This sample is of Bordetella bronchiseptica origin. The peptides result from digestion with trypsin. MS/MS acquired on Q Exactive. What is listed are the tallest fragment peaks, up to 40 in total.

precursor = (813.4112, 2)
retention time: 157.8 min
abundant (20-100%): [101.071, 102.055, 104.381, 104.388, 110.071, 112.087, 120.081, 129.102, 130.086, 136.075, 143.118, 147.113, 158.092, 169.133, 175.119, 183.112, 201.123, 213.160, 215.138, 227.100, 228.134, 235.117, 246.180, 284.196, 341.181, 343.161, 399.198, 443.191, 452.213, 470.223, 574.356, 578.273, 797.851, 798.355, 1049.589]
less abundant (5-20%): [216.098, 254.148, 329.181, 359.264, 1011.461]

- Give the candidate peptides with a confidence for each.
  LNDSM[+15.9949]GGYVVSQLVK
Certainty: 99%

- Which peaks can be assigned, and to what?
  136.075 (immonium Y), 129.102 (y1-H2O), 147.113 (y1), 228.134 (b2), 574.356 (y5), 1049.589 (y10), 130.086 (y1-NH3), 101.071 (immonium Q), 246.180 (y2), 343.161 (b3), 329.181 (SQL internal), 359.264 (y3)

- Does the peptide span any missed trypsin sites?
  The peptide contains none.